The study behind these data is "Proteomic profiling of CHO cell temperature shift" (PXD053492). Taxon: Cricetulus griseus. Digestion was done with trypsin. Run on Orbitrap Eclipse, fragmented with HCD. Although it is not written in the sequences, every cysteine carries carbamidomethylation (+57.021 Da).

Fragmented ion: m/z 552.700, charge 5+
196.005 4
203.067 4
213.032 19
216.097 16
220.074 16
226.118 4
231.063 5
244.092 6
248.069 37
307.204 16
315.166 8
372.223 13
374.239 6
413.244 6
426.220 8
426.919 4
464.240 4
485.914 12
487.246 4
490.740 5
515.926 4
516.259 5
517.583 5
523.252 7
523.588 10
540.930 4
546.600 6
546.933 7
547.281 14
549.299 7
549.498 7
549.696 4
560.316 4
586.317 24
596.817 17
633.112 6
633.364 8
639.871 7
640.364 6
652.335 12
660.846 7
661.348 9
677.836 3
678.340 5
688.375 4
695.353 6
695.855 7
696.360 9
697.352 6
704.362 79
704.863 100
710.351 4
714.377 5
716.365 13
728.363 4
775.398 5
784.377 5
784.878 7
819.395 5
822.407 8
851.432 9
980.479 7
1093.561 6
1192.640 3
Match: DDSVKPKPEEEVKPVKEPDIKPQK 60%; none of these 40%
Observed mass: 2758.464 Da
Peak annotations: a2 = 203.07, b2 = 231.06, y5^2 = 307.20, y3 = 372.22, y7^2 = 413.24, y11^3 = 426.92, prec-NH3^5 = 549.30, prec-NH3^5 M+1 = 549.50, prec-NH3^5 M+2 = 549.70, y11^2 = 639.87, b19^3 = 716.37
Further peaks fit a co-eluting peptide: SCSQVLEHQPDNIK (3+, m/z 552.26): b2 = 248.07, y3 = 374.24, y5 = 586.32, y6 = 714.38, y7 = 851.43, y8 = 980.48, y9 = 1093.56